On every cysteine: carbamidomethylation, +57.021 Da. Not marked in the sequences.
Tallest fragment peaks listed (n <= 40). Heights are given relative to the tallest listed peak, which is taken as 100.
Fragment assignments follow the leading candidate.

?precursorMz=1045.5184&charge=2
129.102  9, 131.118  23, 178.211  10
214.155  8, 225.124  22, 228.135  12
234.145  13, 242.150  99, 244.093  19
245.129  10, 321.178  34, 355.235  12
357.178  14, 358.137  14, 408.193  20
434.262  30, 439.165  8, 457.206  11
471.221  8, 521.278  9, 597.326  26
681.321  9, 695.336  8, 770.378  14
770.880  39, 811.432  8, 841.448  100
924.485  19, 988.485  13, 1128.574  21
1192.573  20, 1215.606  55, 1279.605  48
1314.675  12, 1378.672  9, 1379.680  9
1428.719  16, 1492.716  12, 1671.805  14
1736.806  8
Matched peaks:
129.102 → y1-H2O
214.155 → a2
225.124 → b2-NH3
228.135 → internal-IN
234.145 → y2
242.150 → b2
244.093 → internal-NE
245.129 → internal-PF
321.178 → y3
355.235 → b3
357.178 → internal-INE
358.137 → internal-NEN
408.193 → internal-PFY
434.262 → y4
439.165 → internal-SGFM[Oxidation]
457.206 → internal-NENV
471.221 → internal-INEN
521.278 → internal-PFYL
597.326 → y5
681.321 → y12-NH3++
695.336 → b6-NH3
811.432 → b7
841.448 → y7
924.485 → y8-CH4SO
988.485 → y8
1128.574 → y10-CH4SO
1192.573 → y10
1215.606 → y11-CH4SO
1279.605 → y11
1314.675 → y12-CH4SO
1378.672 → y12
1379.680 → y12 isotope
1428.719 → y13-CH4SO
1492.716 → y13
1671.805 → y15-CH4SO
Plausible peptides:
1. IQINENVSGFM[Oxidation]PFYLSSK	very high, 99%
PTMs: oxidation on M11; Molecular formula: C95H144N22O29S; Theoretical neutral mass: 2089.0190 Da; Precursor error: +1.5 ppm; Observed mass: 2089.022 Da; Order taken from the database: I1-Q2, N4-E5, G9-F10, P12-F13, S17-K18

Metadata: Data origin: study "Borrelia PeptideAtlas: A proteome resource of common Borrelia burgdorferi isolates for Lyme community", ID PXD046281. Origin (species): Borreliella burgdorferi. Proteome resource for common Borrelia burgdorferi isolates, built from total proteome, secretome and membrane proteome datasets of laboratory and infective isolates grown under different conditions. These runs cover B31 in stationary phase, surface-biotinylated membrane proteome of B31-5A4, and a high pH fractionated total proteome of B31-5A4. The sample: run type: fraction series; strain: B31-5A4; extract: total proteome, high pH reversed-phase fractionation; fraction: fraction 13.